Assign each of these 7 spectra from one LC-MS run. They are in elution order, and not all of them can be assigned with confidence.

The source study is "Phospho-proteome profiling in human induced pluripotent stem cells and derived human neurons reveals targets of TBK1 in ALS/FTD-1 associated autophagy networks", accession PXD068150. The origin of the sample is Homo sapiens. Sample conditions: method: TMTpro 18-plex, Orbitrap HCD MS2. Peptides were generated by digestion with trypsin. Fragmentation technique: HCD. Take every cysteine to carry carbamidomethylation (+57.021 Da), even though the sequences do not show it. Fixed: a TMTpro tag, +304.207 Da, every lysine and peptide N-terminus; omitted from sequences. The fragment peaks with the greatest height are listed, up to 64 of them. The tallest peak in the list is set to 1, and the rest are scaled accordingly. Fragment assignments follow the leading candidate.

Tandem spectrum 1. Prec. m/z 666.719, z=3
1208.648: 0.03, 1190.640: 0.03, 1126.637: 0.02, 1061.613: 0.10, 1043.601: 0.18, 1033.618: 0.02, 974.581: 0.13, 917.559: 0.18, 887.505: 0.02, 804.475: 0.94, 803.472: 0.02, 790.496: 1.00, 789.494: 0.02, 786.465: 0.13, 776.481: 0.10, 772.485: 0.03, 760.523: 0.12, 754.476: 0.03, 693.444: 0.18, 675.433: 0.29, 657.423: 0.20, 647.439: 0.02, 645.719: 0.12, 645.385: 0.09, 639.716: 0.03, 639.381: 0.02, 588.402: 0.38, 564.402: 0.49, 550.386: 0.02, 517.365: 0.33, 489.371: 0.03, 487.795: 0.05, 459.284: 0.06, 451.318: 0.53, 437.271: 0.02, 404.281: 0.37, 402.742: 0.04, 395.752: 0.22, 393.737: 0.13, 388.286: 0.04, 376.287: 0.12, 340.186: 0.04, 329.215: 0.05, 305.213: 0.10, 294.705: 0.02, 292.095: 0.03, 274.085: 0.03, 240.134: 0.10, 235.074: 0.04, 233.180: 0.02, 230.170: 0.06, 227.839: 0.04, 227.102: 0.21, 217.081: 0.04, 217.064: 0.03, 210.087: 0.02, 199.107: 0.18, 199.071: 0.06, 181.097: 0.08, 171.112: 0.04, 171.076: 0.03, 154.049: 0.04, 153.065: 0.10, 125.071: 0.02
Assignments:
| m/z | ion |
|---|---|
| 451.318 | y1+ |
| 564.402 | y2+ |
| 693.444 | y3+ |
| 790.496 | y4+ |
| 395.752 | y4++ |
| 404.281 | b1+ |
| 517.365 | b2+ |
| 588.402 | b3+ |
| 675.433 | b4+ |
| 804.475 | b5+ |
| 917.559 | b6+ |
| 974.581 | b7+ |
| 1061.613 | b8+ |
| 1208.648 | b9+ |
| 772.485 | y4-H2O+ |
| 657.423 | b4-H2O+ |
| 786.465 | b5-H2O+ |
| 1043.601 | b8-H2O+ |
| 1190.640 | b9-H2O+ |
| 376.287 | a1+ |
| 489.371 | a2+ |
| 647.439 | a4+ |
| 776.481 | a5+ |
| 1033.618 | a8+ |
| 645.385 | precursor-CH4SO+++ |
| 171.112 | int(LG) |
| 199.071 | int(SE-H2O) |
| 199.107 | int(PE-CO) |
| 217.064 | int(SM[Oxidation]-H2O) |
| 217.081 | int(SE) |
| 227.102 | int(PE) |
| 235.074 | int(SM[Oxidation]) |
| 274.085 | int(GSM[Oxidation]-H2O) |
| 292.095 | int(GSM[Oxidation]) |
| 340.186 | int(PEL) |
| 305.213 | intact tag |
| 645.719 | precursor-CH4SO+++ iso1 |
Proposed peptide: VIASELGSM[Oxidation]PELK (99%)
PTMs: oxidation on M9 | Bond coverage: 12 of 12 | Precursor neutral mass: 1997.135 Da

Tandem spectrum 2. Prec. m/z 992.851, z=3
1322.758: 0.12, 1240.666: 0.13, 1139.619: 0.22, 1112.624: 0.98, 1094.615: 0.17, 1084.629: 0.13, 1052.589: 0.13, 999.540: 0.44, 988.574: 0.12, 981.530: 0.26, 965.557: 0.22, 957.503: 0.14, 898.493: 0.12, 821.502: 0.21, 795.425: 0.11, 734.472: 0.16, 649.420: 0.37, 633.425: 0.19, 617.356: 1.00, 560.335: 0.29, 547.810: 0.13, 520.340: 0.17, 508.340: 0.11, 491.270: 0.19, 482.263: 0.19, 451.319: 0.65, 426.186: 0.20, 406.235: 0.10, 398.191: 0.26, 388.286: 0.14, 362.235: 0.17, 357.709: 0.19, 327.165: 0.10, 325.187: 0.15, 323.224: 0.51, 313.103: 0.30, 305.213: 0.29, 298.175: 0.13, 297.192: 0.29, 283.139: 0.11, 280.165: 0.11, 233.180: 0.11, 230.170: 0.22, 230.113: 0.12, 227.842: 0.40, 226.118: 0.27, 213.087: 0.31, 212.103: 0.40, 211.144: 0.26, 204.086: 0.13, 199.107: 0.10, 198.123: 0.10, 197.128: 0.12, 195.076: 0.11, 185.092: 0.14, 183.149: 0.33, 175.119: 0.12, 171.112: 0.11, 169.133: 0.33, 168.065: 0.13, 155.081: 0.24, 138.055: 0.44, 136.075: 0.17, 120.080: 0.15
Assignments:
| m/z | ion |
|---|---|
| 451.319 | y1+ |
| 362.235 | b1+ |
| 560.335 | b3+ |
| 617.356 | b4+ |
| 898.493 | b7+ |
| 999.540 | b8+ |
| 1112.624 | b9+ |
| 1322.758 | b11+ |
| 520.340 | y2-H3PO4+ |
| 633.425 | y3-H3PO4+ |
| 734.472 | y4-H3PO4+ |
| 821.502 | y5-H3PO4+ |
| 965.557 | y7-H3PO4+ |
| 1052.589 | y8-H3PO4+ |
| 1139.619 | y9-H3PO4+ |
| 1240.666 | y10-H3PO4+ |
| 981.530 | b8-H2O+ |
| 1094.615 | b9-H2O+ |
| 1084.629 | a9+ |
| 280.165 | int(PLS-H2O) |
| 298.175 | int(PLS) |
| 305.213 | intact tag |
Proposed peptide: GPTGPPSTLPLSTQTSSGSSTLS[Phospho]K (99%)
PTMs: phosphorylation on S23 | Bond coverage: 8 of 23 | Precursor neutral mass: 2975.531 Da

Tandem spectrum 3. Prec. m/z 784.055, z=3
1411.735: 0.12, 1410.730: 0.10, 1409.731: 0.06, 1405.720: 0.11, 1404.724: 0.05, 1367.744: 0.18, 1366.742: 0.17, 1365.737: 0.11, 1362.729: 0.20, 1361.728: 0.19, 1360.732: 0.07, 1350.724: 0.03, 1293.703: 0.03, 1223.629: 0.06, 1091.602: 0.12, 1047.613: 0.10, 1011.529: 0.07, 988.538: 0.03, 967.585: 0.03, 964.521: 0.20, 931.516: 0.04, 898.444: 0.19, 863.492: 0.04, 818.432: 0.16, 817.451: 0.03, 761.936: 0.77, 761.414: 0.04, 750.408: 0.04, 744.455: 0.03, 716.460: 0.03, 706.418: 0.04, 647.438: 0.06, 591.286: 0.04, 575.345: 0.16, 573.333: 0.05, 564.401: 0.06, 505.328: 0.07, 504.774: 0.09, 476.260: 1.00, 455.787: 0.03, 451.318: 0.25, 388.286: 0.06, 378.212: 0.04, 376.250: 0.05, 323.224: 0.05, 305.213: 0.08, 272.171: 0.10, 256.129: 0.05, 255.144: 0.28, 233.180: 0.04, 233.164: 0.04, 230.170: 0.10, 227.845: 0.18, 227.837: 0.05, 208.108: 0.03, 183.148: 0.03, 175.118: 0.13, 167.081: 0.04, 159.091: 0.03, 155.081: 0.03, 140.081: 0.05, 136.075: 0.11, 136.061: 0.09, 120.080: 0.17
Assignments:
| m/z | ion |
|---|---|
| 175.118 | y1+ |
| 573.333 | y5+ |
| 761.414 | y7+ |
| 818.432 | y8+ |
| 931.516 | y9+ |
| 988.538 | y10+ |
| 505.328 | b2+ |
| 898.444 | b5+ |
| 1011.529 | b6+ |
| 136.075 | imm Y |
| 305.213 | intact tag |
Proposed peptide: SIYDDISS[Phospho]PGLGSTPLTSR (75%); SIYDDIS[Phospho]SPGLGSTPLTSR (15%)
Precursor neutral mass: 2349.143 Da

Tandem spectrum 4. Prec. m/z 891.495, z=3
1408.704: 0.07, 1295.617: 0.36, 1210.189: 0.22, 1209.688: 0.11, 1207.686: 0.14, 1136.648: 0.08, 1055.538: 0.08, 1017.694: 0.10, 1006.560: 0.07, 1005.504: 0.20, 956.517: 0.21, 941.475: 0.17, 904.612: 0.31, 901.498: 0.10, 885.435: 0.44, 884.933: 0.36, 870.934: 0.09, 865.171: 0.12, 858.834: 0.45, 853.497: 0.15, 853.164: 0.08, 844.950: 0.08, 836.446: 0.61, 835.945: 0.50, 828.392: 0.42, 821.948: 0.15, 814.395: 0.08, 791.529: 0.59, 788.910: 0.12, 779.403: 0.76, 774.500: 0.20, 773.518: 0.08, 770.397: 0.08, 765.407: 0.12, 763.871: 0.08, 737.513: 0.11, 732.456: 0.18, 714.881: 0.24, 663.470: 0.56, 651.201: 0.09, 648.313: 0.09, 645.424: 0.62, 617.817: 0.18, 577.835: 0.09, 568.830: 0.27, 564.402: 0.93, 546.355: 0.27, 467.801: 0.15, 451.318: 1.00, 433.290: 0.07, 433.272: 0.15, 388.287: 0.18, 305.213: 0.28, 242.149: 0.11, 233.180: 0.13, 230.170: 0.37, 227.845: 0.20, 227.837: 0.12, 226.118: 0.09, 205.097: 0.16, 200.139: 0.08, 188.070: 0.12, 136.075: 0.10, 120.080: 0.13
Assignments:
| m/z | ion |
|---|---|
| 451.318 | y1+ |
| 564.402 | y2+ |
| 663.470 | y3+ |
| 791.529 | y4+ |
| 904.612 | y5+ |
| 1017.694 | y6+ |
| 737.513 | b1+ |
| 433.290 | b2++ |
| 617.817 | b5++ |
| 763.871 | b7++ |
| 828.392 | b8++ |
| 884.933 | b9++ |
| 941.475 | b10++ |
| 1005.504 | b11++ |
| 773.518 | y4-H2O+ |
| 774.500 | y4-NH3+ |
| 467.801 | b3-H3PO4++ |
| 1136.648 | b5-H3PO4+ |
| 568.830 | b5-H3PO4++ |
| 714.881 | b7-H3PO4++ |
| 779.403 | b8-H3PO4++ |
| 835.945 | b9-H3PO4++ |
| 956.517 | b11-H3PO4++ |
| 858.834 | precursor-H3PO4+++ |
| 242.149 | int(IQ) |
| 136.075 | imm Y |
| 305.213 | intact tag |
| 836.446 | b9-H3PO4++ iso1 |
| 885.435 | b9++ iso1 |
Proposed peptide: KQS[Phospho]SDYEELIQVLK (95%)
PTMs: phosphorylation on S3 | Bond coverage: 10 of 13 | Precursor neutral mass: 2671.463 Da

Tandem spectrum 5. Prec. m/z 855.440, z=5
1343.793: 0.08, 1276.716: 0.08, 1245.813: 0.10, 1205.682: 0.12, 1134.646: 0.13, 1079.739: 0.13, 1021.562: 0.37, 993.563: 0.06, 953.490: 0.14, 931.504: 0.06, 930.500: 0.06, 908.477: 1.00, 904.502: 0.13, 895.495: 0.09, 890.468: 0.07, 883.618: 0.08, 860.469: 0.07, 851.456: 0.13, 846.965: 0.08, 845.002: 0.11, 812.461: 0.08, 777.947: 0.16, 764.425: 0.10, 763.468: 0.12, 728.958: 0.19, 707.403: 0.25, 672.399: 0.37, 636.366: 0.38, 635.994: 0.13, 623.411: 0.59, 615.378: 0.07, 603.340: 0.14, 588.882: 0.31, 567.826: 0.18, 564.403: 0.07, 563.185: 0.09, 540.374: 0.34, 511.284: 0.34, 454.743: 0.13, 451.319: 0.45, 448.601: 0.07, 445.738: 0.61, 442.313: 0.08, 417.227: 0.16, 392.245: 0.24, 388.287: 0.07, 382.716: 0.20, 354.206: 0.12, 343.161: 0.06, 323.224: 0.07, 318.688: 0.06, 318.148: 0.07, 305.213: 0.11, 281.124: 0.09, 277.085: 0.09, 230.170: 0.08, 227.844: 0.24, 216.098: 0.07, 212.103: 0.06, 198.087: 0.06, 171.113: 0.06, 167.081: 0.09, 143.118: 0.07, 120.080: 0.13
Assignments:
| m/z | ion |
|---|---|
| 451.319 | y1+ |
| 883.618 | y2+ |
| 442.313 | y2++ |
| 1079.739 | y4+ |
| 540.374 | y4++ |
| 1343.793 | y6+ |
| 672.399 | y6++ |
| 448.601 | y6+++ |
| 777.947 | y8++ |
| 953.490 | y11++ |
| 635.994 | y11+++ |
| 392.245 | b1+ |
| 636.366 | b3+ |
| 707.403 | b4+ |
| 764.425 | b5+ |
| 851.456 | b6+ |
| 908.477 | b7+ |
| 1021.562 | b8+ |
| 1134.646 | b9+ |
| 1205.682 | b10+ |
| 1276.716 | b11+ |
| 1245.813 | y6-H3PO4+ |
| 623.411 | y6-H3PO4++ |
| 728.958 | y8-H3PO4++ |
| 812.461 | y9-H3PO4++ |
| 904.502 | y11-H3PO4++ |
| 890.468 | b7-H2O+ |
| 993.563 | a8+ |
| 143.118 | int(GI-CO) |
| 171.113 | int(GI) |
| 198.087 | int(TN-H2O) |
| 212.103 | int(PN) |
| 216.098 | int(TN) |
| 277.085 | int(M[Oxidation]E) |
| 318.148 | int(GIM[Oxidation]) |
| 563.185 | int(PSS[Phospho]PN) |
| 120.080 | imm F |
| 305.213 | intact tag |
Proposed peptide: SPFAGSGILAATNSTELGIM[Oxidation]EPSS[Phospho]PNPS[Phospho]PVKK (95%)
PTMs: oxidation on M20, phosphorylation on S24 and phosphorylation on S28 | Bond coverage: 16 of 31 | Precursor neutral mass: 4272.164 Da

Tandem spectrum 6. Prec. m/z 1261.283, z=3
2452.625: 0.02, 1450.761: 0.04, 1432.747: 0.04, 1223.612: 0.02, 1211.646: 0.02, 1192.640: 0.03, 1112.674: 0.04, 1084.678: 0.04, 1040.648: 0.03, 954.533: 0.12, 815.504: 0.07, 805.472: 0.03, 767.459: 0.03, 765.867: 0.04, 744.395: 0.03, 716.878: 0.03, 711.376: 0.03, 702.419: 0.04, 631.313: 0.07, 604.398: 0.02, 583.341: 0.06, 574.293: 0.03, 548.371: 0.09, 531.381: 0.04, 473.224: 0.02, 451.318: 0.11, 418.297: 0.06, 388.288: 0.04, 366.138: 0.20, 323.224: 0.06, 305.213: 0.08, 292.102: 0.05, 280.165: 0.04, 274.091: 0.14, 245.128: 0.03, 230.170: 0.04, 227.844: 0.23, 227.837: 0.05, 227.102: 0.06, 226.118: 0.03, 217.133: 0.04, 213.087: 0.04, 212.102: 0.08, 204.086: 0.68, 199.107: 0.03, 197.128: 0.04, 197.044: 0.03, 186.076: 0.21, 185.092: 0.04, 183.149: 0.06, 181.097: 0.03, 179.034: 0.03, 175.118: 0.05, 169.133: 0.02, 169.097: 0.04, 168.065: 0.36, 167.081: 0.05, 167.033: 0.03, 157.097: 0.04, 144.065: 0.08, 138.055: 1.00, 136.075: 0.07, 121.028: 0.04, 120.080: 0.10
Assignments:
| m/z | ion |
|---|---|
| 175.118 | y1+ |
| 574.293 | y6+ |
| 631.313 | y7+ |
| 744.395 | y8+ |
| 954.533 | y10+ |
| 765.867 | y15++ |
| 711.376 | b10++ |
| 1223.612 | b19++ |
| 1432.747 | y15-H3PO4+ |
| 716.878 | y15-H3PO4++ |
| 702.419 | b4-H3PO4+ |
| 815.504 | b5-H3PO4+ |
| 1112.674 | b8-H3PO4+ |
| 1192.640 | b8-H2O+ |
| 120.080 | imm F |
| 305.213 | intact tag |
Proposed peptide: RATS[Phospho]LPSIPNPFPELCSPPSQS[Phospho]PILGGPSSAR (50%); RAT[Phospho]SLPSIPNPFPELCSPPSQS[Phospho]PILGGPSSAR (15%); RATSLPS[Phospho]IPNPFPELCSPPSQS[Phospho]PILGGPSSAR (10%); RATS[Phospho]LPSIPNPFPELCSPPS[Phospho]QSPILGGPSSAR (5%)
Precursor neutral mass: 3780.827 Da

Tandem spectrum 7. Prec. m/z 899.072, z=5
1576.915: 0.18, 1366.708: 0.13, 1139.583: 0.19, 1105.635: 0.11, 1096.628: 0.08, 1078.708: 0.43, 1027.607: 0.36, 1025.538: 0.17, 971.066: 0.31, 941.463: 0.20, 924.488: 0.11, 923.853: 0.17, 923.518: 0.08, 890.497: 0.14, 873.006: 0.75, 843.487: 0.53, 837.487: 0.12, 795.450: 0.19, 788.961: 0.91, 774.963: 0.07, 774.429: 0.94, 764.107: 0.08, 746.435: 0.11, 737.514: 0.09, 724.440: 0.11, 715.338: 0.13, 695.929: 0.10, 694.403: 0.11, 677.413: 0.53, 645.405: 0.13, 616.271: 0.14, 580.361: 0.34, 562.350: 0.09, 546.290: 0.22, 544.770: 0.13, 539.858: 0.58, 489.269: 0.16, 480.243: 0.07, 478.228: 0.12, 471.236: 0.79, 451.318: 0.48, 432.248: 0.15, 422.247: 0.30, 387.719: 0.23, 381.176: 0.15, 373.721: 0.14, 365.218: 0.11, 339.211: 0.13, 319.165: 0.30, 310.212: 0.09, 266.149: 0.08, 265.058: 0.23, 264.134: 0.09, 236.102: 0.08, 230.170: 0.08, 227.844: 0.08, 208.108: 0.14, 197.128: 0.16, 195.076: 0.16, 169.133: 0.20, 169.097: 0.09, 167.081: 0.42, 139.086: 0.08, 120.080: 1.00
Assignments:
| m/z | ion |
|---|---|
| 451.318 | y1+ |
| 580.361 | y2+ |
| 677.413 | y3+ |
| 339.211 | y3++ |
| 941.463 | y5+ |
| 471.236 | y5++ |
| 544.770 | y6++ |
| 737.514 | b1+ |
| 1078.708 | b4+ |
| 539.858 | b4++ |
| 645.405 | b6++ |
| 695.929 | b7++ |
| 724.440 | b8++ |
| 1576.915 | b9+ |
| 788.961 | b9++ |
| 837.487 | b10++ |
| 873.006 | b11++ |
| 971.066 | b13++ |
| 1027.607 | b14++ |
| 562.350 | y2-H2O+ |
| 746.435 | y4-H3PO4+ |
| 373.721 | y4-H3PO4++ |
| 843.487 | y5-H3PO4+ |
| 422.247 | y5-H3PO4++ |
| 1105.635 | b16-H3PO4++ |
| 169.097 | int(PA) |
| 169.133 | int(PV-CO) |
| 197.128 | int(PV) |
| 265.058 | int(S[Phospho]P) |
| 266.149 | int(PAP) |
| 310.212 | int(PVL) |
| 365.218 | int(PAPV) |
| 381.176 | int(PPAD) |
| 478.228 | int(PPPAD) |
| 480.243 | int(PPADV) |
| 120.080 | imm F |
Proposed peptide: KILDPNTGEPAPVLSS[Phospho]PPPADVSTFLAFPS[Phospho]PEK (75%); KILDPNTGEPAPVLS[Phospho]SPPPADVSTFLAFPS[Phospho]PEK (10%); KILDPNTGEPAPVLSSPPPADVS[Phospho]TFLAFPS[Phospho]PEK (10%)
Precursor neutral mass: 4490.324 Da